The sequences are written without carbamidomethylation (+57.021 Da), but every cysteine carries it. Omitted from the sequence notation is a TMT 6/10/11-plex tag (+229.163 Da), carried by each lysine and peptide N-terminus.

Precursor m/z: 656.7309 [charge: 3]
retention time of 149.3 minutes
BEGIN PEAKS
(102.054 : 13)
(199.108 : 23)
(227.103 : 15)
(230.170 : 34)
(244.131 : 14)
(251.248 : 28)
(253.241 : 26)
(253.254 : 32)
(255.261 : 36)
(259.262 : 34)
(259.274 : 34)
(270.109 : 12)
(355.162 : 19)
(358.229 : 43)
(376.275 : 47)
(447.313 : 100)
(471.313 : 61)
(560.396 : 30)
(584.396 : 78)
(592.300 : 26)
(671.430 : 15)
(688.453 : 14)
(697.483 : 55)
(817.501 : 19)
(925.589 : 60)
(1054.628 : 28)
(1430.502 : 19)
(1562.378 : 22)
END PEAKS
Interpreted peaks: {"376.275": "y1", "447.313": "y2", "560.396": "y3", "688.453": "y4", "817.501": "y5", "358.229": "b1", "471.313": "b2", "584.396": "b3", "697.483": "b4", "925.589": "b6", "1054.628": "b7", "671.430": "y4-NH3", "199.108": "int EP-CO", "227.103": "int EP", "355.162": "int PEQ", "102.054": "imm(E)", "230.170": "whole tag"}
Rank 1: QLILLDEPEQIAK
Assignment confidence: 99%
PTMs: only the fixed ones
Elemental formula: C84[13C]8H156N18[15N]2O26
Precursor mass error: -0.0 ppm
Intensity explained: 70%
Bonds covered: 11 of 12
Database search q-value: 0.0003
Measured neutral mass: 1967.171 Da
Order taken from the database: L5-D6

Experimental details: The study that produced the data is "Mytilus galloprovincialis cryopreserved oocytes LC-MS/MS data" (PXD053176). Species: Mytilus galloprovincialis. Sample conditions: material: oocytes; multiplexed conditions: seawater control, DMSO 1.5 M, ethylene glycol 1.5 M, each cryoprotectant with flash freezing or monitored slow freezing; fraction: 4. Digestion: trypsin. Tandem mass spectra were obtained on LTQ Orbitrap Elite.